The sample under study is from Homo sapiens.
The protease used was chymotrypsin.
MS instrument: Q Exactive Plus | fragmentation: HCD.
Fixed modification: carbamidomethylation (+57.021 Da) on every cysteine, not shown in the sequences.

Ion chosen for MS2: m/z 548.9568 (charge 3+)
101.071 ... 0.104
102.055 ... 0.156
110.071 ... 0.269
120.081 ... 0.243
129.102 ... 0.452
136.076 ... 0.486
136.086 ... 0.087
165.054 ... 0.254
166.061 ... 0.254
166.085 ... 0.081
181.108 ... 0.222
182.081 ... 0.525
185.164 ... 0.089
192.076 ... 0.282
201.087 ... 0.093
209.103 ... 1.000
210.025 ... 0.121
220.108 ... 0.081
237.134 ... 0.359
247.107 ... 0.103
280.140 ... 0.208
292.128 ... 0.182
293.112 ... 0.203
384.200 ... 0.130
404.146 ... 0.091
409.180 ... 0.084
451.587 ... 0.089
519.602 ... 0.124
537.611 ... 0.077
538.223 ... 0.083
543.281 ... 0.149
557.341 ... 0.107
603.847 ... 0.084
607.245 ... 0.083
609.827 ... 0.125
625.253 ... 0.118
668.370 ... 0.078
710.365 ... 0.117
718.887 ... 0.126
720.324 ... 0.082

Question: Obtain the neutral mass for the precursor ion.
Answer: 1643.849 Da; that is (m/z − 1.00728) times 3.

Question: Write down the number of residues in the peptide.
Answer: The peptide has 14 residues.

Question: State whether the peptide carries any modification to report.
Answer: No reportable modification.

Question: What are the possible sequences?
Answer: AHAEESIKKLVEQY 0.99

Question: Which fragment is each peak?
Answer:
* 182.08 = y1
* 718.89 = y12^2
* 209.10 = b2
* 280.14 = b3
* 409.18 = b4
* 538.22 = b5
* 625.25 = b6
* 603.85 = b11^2
* 668.37 = b12^2
* 292.13 = y2-18
* 293.11 = y2-17
* 710.37 = y12-17^2
* 607.25 = b6-18
* 720.32 = b7-18
* 181.11 = a2
* 543.28 = prec-17^3
* 201.09 = internal AE
* 101.07 = imm. Q
* 102.06 = imm. E
* 110.07 = imm. H
* 136.08 = imm. Y

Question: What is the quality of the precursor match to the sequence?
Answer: Calculation gives m/z 548.9579, hence an error of -2.0 ppm.

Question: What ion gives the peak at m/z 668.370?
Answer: What appears at m/z 668.370 is b12^2, namely the first 12 residues (AHAEESIKKLVE), charge 2+.